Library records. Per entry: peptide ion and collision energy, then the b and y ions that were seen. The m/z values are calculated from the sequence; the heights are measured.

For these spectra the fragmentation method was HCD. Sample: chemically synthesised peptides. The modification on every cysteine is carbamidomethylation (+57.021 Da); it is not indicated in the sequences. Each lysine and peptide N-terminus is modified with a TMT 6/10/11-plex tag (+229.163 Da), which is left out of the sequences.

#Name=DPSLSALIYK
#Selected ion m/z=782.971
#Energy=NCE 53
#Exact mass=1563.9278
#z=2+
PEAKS
345.197 (int. 999) (b1), 376.276 (int. 210) (y1), 529.282 (int. 210) (b3), 729.398 (int. 200) (b5), 539.339 (int. 140) (y2),
642.366 (int. 100) (b4), 800.435 (int. 90) (b6), 442.250 (int. 80) (b2), 652.423 (int. 40) (y3), 913.519 (int. 20) (b7)
END

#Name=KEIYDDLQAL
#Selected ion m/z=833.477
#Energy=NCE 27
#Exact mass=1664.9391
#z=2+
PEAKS
732.411 (int. 999) (b8^2+), 767.930 (int. 749) (b9^2+), 611.840 (int. 380) (b6^2+), 668.382 (int. 230) (b7^2+), 554.326 (int. 190) (b5^2+),
1335.756 (int. 50) (b7), 331.198 (int. 40) (y3), 132.102 (int. 20) (y1), 203.139 (int. 20) (y2), 829.555 (int. 20) (b3),
1222.672 (int. 20) (b6), 587.428 (int. 10) (b1), 716.471 (int. 10) (b2), 1107.645 (int. 10) (b5)
END

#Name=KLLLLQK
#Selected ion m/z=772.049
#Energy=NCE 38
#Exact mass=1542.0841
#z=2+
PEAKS
587.428 (int. 999) (b1), 376.276 (int. 819) (y1), 813.596 (int. 779) (b3), 926.680 (int. 679) (b4), 617.418 (int. 589) (y3),
700.512 (int. 579) (b2), 504.334 (int. 529) (y2), 730.502 (int. 360) (y4), 1039.764 (int. 350) (b5), 956.671 (int. 310) (y6),
843.586 (int. 240) (y5), 1167.823 (int. 190) (b6), 463.844 (int. 120) (b4^2+), 520.386 (int. 80) (b5^2+), 584.415 (int. 70) (b6^2+)
END

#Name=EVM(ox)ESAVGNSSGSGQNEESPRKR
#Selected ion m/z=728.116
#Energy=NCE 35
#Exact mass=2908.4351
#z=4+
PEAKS
959.980 (int. 999) (y16^2+), 892.428 (int. 619) (b6), 830.932 (int. 490) (y13^2+), 874.448 (int. 470) (y14^2+), 787.416 (int. 410) (y12^2+),
931.469 (int. 290) (y15^2+), 458.281 (int. 240) (b2), 821.391 (int. 230) (b5), 605.317 (int. 220) (b3), 1009.514 (int. 200) (y17^2+),
734.359 (int. 190) (b4), 715.389 (int. 160) (y10^2+), 991.497 (int. 140) (b7), 758.905 (int. 110) (y11^2+), 640.322 (int. 100) (y16^3+),
175.119 (int. 80) (y1), 436.785 (int. 80) (y5^2+), 1048.518 (int. 80) (b8), 673.345 (int. 70) (y17^3+), 359.213 (int. 60) (b1),
583.301 (int. 60) (y14^3+), 872.563 (int. 50) (y5), 1045.033 (int. 50) (y18^2+), 501.306 (int. 40) (y6^2+), 554.290 (int. 40) (y13^3+),
621.315 (int. 40) (y15^3+), 622.849 (int. 40) (y8^2+), 525.280 (int. 30) (y12^3+), 1088.549 (int. 30) (y19^2+), 532.377 (int. 20) (y2),
565.828 (int. 20) (y7^2+), 686.878 (int. 20) (y9^2+), 785.531 (int. 20) (y4), 1162.561 (int. 20) (b9), 393.269 (int. 10) (y4^2+),
506.272 (int. 10) (y11^3+)
END

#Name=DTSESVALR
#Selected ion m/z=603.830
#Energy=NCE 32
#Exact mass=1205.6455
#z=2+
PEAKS
175.119 (int. 999) (y1), 1032.541 (int. 579) (b8), 919.457 (int. 539) (b7), 862.463 (int. 410) (y8), 345.197 (int. 320) (b1),
749.352 (int. 300) (b5), 848.420 (int. 280) (b6), 662.319 (int. 170) (b4), 545.341 (int. 160) (y5), 761.415 (int. 140) (y7),
288.203 (int. 60) (y2), 446.245 (int. 60) (b2)
END

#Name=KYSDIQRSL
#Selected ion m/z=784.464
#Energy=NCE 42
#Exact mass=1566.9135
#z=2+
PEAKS
476.779 (int. 999) (b4^2+), 616.378 (int. 819) (y5), 952.550 (int. 599) (b4), 503.294 (int. 290) (y4), 587.428 (int. 260) (b1),
597.350 (int. 200) (b6^2+), 533.321 (int. 120) (b5^2+), 981.500 (int. 110) (y8), 675.401 (int. 90) (b7^2+), 375.235 (int. 70) (y3),
1193.693 (int. 60) (b6), 731.405 (int. 50) (y6), 750.491 (int. 50) (b2), 818.437 (int. 50) (y7), 1065.635 (int. 50) (b5),
219.134 (int. 40) (y2), 837.523 (int. 40) (b3)
END